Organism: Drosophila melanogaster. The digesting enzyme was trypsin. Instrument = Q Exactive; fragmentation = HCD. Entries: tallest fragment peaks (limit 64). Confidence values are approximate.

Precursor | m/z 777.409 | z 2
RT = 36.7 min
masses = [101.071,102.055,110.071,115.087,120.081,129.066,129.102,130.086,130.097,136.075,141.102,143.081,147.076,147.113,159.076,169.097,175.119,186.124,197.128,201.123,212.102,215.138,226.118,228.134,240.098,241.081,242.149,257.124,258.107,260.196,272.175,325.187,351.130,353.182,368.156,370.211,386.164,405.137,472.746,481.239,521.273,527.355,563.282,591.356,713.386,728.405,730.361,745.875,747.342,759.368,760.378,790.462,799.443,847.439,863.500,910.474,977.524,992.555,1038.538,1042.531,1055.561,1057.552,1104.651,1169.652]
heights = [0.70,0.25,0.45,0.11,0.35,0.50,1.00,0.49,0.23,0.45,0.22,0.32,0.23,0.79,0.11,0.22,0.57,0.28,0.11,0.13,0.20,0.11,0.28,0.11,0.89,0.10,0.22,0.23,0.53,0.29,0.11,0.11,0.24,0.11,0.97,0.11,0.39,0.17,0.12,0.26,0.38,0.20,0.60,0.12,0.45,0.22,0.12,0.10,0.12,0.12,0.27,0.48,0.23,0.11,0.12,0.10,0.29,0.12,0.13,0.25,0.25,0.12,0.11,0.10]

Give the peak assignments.
101.071 → Imm-Q
102.055 → a1
110.071 → Imm-H
129.102 → y1-H2O
130.086 → y1-NH3
147.113 → y1
240.098 → b2-H2O
241.081 → b2-NH3
258.107 → b2
260.196 → y2
368.156 → b3-H2O
386.164 → b3
481.239 → b4-H2O
527.355 → y5-CH4SO
591.356 → y5
728.405 → y6
799.443 → y7
863.500 → y8-CH4SO
910.474 → y8-NH3
1038.538 → y9-NH3
1055.561 → y9
1104.651 → y10-CH4SO

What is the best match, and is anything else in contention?
  EQQLQQAHAM[Oxidation]LLK	secure, 99%

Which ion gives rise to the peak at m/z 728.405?
The ion y6 gives the peak at m/z 728.405; it corresponds to the last 6 residues (HAMLLK), charge 1+.

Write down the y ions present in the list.
y1, y2, y5, y6, y7 and y9.